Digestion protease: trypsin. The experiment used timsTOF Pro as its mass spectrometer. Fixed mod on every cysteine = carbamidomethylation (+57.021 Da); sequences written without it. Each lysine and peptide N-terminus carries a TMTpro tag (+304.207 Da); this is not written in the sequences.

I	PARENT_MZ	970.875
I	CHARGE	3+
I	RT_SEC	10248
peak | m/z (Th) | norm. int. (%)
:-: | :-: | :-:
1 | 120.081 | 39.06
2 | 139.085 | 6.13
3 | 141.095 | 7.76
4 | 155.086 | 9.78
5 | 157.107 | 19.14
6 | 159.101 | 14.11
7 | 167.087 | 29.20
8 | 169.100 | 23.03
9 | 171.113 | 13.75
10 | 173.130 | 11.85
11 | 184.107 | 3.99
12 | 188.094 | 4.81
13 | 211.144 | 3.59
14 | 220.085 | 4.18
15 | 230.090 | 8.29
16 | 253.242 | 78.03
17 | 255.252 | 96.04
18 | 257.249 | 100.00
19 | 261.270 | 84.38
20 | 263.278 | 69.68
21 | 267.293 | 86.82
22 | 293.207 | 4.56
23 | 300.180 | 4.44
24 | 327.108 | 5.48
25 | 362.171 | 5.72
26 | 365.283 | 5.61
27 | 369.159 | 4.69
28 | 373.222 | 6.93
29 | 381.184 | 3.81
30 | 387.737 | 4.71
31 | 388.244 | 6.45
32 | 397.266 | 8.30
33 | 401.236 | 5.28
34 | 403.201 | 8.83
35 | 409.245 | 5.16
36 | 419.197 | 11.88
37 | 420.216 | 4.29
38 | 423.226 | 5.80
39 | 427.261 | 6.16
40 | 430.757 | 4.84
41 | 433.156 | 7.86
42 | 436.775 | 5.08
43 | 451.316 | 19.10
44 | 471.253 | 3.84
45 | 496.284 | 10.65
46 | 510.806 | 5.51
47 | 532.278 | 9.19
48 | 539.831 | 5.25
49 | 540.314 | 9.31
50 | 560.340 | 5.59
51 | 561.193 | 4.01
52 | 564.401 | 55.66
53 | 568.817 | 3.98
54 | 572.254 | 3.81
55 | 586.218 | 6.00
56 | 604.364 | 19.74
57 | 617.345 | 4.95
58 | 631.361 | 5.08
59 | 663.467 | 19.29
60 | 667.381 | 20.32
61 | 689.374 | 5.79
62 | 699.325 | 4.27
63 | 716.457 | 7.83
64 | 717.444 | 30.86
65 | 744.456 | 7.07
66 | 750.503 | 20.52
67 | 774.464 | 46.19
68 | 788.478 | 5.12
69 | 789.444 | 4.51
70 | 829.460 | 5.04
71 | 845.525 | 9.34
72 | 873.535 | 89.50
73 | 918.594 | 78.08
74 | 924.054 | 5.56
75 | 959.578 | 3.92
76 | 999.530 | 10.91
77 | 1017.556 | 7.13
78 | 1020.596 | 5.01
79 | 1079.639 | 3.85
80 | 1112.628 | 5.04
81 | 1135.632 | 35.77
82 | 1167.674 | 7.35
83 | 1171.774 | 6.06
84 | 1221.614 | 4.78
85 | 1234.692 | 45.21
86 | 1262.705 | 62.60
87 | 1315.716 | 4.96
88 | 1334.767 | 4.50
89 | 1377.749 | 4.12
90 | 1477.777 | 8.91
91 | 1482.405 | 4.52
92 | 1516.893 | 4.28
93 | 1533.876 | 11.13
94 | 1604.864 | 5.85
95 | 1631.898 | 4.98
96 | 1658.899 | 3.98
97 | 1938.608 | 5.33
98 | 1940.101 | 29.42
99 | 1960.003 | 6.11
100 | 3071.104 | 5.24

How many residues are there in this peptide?
A total of 22 residues.

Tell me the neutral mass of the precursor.
Neutral mass: 2909.603 Da; formula: (m/z − 1.00728) × 3.

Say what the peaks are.
120.081 -> F immonium; 362.171 -> int(VFD); 451.316 -> y1; 564.401 -> y2; 604.364 -> b3; 663.467 -> y3; 689.374 -> y10++; 717.444 -> b4; 750.503 -> y4; 774.464 -> b5; 789.444 -> y12++; 873.535 -> b6; 918.594 -> y6; 1020.596 -> b7; 1135.632 -> b8; 1234.692 -> b9; 1262.705 -> y9; 1377.749 -> y10; 1533.876 -> b12; 1658.899 -> y13-H2O

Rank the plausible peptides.
1. DIALGVFDVVVTDPSCPASVLK, probability 0.99